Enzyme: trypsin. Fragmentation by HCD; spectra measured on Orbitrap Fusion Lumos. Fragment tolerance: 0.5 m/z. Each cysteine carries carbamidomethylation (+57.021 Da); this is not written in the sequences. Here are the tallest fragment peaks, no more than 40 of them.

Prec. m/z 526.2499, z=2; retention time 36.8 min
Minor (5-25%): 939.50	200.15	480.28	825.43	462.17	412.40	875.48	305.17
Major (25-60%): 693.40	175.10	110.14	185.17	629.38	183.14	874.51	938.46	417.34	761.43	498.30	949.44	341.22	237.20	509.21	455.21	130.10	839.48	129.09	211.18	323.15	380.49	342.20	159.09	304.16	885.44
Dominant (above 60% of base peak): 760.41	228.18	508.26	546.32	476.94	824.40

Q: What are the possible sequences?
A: LNMM(ox)EIER (near certain, 99%)

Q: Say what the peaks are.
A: {"y1": 175.10, "a2": 200.15, "b2-NH3": 211.18, "b2": 228.18, "y2": 304.16, "b3-H2O": 341.22, "y3": 417.34, "y4": 546.32, "y5": 693.40, "y6": 824.40, "y6 M+1": 825.43, "y7": 938.46, "y7 M+1": 939.50}

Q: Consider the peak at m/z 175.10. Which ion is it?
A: Assignment for m/z 175.10: y1, i.e. the last residue (R), charge 1+.

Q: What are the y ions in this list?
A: y1, y2, y3, y4, y5, y6 and y7.